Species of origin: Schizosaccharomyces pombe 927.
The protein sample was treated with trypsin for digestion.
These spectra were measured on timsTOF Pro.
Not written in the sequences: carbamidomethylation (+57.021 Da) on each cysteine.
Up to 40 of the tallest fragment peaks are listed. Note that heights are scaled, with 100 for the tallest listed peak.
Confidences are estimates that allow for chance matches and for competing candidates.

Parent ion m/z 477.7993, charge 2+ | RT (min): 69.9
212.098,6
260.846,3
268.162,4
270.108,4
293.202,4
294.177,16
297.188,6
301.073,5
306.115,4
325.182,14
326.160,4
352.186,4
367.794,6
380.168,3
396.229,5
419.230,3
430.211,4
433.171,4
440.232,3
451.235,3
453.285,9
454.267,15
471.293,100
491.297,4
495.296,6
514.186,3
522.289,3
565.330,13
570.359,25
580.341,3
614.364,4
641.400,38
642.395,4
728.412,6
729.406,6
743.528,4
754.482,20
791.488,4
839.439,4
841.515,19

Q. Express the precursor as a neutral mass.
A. Mass (neutral) 953.584 Da, computed as (m/z − 1.00728) × 2.

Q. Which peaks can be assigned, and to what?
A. y4 471.29, y5 +V 570.36, y6 +A 641.40, y7 +I 754.48, y8 +S 841.52, y4-H2O 453.29, y4-NH3 454.27

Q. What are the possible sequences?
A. LSIAVPNLK
Estimated probability: 99%

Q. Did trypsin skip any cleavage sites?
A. There are none.

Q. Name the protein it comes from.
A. Probable zinc transporter cis4 (cis4, Q9HGQ3), residues 708 to 716.

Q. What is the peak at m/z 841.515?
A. What appears at m/z 841.515 is y8, namely the last 8 residues (SIAVPNLK), charge 1+.